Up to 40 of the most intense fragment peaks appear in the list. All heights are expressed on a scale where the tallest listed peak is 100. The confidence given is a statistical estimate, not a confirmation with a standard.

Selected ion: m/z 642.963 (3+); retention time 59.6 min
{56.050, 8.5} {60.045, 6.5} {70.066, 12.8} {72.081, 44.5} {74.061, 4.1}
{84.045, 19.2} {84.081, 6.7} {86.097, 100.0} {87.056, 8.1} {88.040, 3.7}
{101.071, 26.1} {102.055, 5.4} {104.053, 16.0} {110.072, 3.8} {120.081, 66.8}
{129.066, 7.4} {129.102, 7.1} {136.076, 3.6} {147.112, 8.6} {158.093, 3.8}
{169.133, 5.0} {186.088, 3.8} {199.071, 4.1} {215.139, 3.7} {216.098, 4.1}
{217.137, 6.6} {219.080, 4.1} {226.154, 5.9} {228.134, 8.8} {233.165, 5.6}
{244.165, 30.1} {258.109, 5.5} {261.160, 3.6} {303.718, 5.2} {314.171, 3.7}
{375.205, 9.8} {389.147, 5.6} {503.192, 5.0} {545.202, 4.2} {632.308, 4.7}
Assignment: AGSESMVQFLNMQEMPK (confidence 90%)
Modifications: none
Calculated monoisotopic mass: 1925.8685 Da
Matched intensity: 89%
Cleavages seen: 6 of 16
Peak labels: 86.10 (imm L/I) | 120.08 (imm F) | 72.08 (imm V) | 244.17 (y2) | 101.07 (a2) | 84.05 (imm E-H2O) | 104.05 (imm M) | 70.07 (imm P) | 375.21 (y3) | 228.13 (internal VQ) | 147.11 (y1) | 87.06 (imm N) | 129.07 (b2) | 129.10 (y1-H2O) | 84.08 (imm K-NH3) | 60.05 (imm S) | 226.15 (y2-H2O) | 389.15 (internal MQE) | 233.17 (internal FL-CO) | 258.11 (internal QE) | 102.06 (imm E) | 503.19 (internal NMQE) | 632.31 (y5) | 545.20 (b6-H2O) | 219.08 (internal SM) | 74.06 (y1++) | 216.10 (b3) | 261.16 (internal FL)

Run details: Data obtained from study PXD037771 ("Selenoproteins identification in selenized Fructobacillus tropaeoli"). In terms of species, the sample is from Fructobacillus tropaeoli. Sample details: strain: CRL 2034; material: cell-free extract; medium: MRSf; time: 24 h growth; extract: size-exclusion chromatography selenium peak fraction, trypsin digest. Protease used: trypsin. Fragment spectra were generated by HCD and measured on Q Exactive HF.